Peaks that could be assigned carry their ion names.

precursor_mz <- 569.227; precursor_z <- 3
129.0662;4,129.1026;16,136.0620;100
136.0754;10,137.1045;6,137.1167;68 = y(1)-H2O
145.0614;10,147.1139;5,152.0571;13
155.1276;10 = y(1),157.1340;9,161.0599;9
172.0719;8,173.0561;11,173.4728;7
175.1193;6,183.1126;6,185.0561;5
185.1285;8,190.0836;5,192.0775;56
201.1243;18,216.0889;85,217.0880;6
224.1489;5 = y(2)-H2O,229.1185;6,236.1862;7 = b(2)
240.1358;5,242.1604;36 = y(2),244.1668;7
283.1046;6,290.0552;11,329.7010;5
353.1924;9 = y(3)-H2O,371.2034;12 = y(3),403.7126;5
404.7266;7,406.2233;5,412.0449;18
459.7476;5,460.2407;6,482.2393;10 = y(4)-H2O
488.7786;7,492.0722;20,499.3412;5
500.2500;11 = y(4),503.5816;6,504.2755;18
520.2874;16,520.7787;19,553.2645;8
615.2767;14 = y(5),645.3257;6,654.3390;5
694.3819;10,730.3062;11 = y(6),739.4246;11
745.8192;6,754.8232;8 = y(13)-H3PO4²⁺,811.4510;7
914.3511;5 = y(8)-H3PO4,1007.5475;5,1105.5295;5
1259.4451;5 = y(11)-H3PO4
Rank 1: VK[Label:13C(6)15N(2)]LDDDS[Phospho]DDDEESK[Label:13C(6)15N(2)], 0.99
Modified residues: a heavy SILAC label on K2, phosphorylation on S7 and a heavy SILAC label on K14; Matched intensity: 25%; Backbone bonds with an ion: 7 of 13; From protein: Splicing factor, suppressor of white-apricot homolog (SFSWAP, Q12872); Location: 598-611; Protein's organism: Homo sapiens

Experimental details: Source species: Homo sapiens. MS/MS acquired on Orbitrap Fusion.